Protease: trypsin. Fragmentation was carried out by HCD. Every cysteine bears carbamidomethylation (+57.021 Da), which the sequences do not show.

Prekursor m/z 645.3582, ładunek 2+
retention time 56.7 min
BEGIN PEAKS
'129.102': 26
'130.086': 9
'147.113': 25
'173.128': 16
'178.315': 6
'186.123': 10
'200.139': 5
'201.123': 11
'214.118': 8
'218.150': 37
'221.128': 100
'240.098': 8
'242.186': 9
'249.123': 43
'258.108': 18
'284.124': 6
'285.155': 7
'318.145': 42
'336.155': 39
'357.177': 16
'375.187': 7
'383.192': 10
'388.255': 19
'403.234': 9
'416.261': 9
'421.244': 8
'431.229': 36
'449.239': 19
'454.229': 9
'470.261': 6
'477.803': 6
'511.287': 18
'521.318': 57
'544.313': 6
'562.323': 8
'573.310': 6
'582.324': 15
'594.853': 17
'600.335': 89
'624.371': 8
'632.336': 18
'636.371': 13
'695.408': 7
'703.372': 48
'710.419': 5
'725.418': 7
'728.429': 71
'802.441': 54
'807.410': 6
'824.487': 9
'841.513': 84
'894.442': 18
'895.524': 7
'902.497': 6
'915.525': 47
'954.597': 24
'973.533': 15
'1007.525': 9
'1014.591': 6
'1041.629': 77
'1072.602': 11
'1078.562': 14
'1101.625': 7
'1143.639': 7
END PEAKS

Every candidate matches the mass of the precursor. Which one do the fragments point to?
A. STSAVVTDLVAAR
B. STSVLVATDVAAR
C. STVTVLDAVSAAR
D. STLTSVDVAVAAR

(B)

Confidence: 99%
Peak labels:
  416.261 y4
  632.336 y6 +TD
  703.372 y7 +A
  802.441 y8 +V
  915.525 y9 +L
  1014.591 y10 +V
  1101.625 y11 +S
  375.187 b4
  258.108 b3-H2O
  357.177 b4-H2O
  470.261 b5-H2O
Likely interfering peptide: TFSIIKPDAVAK (2+, m/z 645.38): y1 147.113, y2 218.150, b2 249.123, b3 336.155, y4 388.255, b4 449.239, b5 562.323, y6 600.335, y7 728.429, y8 841.513, b8 902.497, y9 954.597, b9 973.533, y10 1041.629, b10 1072.602, b11 1143.639